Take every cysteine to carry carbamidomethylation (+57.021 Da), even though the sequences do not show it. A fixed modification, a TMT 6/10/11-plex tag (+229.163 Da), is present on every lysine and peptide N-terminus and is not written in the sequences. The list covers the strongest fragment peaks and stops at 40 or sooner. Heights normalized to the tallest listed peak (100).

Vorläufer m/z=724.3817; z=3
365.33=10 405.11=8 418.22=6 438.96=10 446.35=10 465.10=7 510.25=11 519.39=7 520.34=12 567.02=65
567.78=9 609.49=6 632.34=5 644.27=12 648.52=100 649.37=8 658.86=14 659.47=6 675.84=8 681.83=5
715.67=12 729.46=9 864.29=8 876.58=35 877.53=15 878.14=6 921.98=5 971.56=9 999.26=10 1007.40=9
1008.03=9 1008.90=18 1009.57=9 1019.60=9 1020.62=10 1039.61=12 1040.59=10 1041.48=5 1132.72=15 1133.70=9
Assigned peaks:
ion	m/z
y3	418.22
y4	519.39
y5	632.34
y6	729.46
y7	876.58
y7^2	438.96
y8	1039.61
y8^2	520.34
y15^2	921.98
b6^2	446.35
b7	1019.60
b8	1132.72
b8^2	567.02
b9^2	648.52
b15^2	999.26
b8 iso1	1133.70
Candidate: VNGIDYQLYFPITQDR
Assignment confidence: firm, 99%
Not ruled out: none found
Modified residues: only the fixed ones | Matched intensity: 59% | Backbone bonds with an ion: 10 of 15 | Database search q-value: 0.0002 | From protein: Small ribosomal subunit protein uS9m (MRPS9, P82933) | Residues: 295-310 | Precursor neutral mass: 2170.123 Da | Order not fixed by the main ion series: N2-Y6, Q14-D15

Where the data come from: Sample organism: Homo sapiens. Digestion was done with trypsin. MS/MS on Orbitrap Fusion Lumos, fragmentation by CID. Expect fragment mass errors of up to 0.5 m/z.